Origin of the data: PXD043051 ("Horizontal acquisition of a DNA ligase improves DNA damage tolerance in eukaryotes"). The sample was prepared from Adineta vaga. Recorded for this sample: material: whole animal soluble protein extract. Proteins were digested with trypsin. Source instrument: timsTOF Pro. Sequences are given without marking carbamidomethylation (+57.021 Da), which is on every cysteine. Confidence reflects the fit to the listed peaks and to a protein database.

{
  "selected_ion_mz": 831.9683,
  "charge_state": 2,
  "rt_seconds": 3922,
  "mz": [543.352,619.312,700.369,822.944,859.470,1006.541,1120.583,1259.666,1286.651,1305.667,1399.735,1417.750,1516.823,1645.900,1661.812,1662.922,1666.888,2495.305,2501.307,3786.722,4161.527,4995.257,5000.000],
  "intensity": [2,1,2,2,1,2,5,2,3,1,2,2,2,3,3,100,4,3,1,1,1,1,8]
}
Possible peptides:
1. YRIPESLFNPSIVK (confidence 0.90)
Modifications: none
Formula: C78H123N19O21
Monoisotopic mass: 1661.9141 Da
Precursor mass error: +4.8 ppm
Explained intensity: 79%
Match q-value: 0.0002
Residues whose order the peaks leave open: Y1-L7, P10-I12
What each peak is:
y_5+	543.35
b_7+	859.47
b_8+	1006.54
b_9+	1120.58
b_12+	1417.75
b_13+	1516.82
b_11-H2O+	1286.65
b_12-H2O+	1399.74
b_12-H2O++	700.37
precursor+	1662.92